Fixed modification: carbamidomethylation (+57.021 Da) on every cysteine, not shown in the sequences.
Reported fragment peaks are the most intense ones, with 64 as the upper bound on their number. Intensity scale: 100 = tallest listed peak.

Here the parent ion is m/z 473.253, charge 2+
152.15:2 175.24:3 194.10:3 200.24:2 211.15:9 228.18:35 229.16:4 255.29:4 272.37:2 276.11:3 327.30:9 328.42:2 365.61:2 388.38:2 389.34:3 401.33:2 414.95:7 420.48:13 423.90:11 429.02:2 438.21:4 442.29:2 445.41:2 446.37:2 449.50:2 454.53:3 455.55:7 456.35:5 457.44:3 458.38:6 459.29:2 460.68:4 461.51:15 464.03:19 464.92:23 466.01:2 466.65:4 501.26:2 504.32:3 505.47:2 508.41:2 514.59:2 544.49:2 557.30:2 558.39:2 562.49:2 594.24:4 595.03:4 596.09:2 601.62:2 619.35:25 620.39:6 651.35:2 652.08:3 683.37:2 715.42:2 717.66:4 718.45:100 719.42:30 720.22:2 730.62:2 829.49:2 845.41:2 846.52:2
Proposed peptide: VQVDDLTR
Posterior probability: 99%
Matched intensity: 60%
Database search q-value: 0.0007
Source protein: Paramyosin (CGI_10001653, K1QTC1)
Residues: 240-247
Observed mass: 944.491 Da
Peak identities:
- 175.24: y1
- 276.11: y2
- 389.34: y3
- 504.32: y4
- 619.35: y5
- 718.45: y6
- 423.90: y7++
- 228.18: b2
- 327.30: b3
- 442.29: b4
- 829.49: y7-NH3
- 211.15: b2-NH3
- 464.03: parent-H2O++
- 620.39: y5 isotope
- 719.42: y6 isotope

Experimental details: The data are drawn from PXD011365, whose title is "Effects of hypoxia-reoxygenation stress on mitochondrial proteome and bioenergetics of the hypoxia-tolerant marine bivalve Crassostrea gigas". This one is from Magallana gigas. The peptides result from digestion with trypsin. Fragment masses are of low resolution, good to about 0.5 m/z.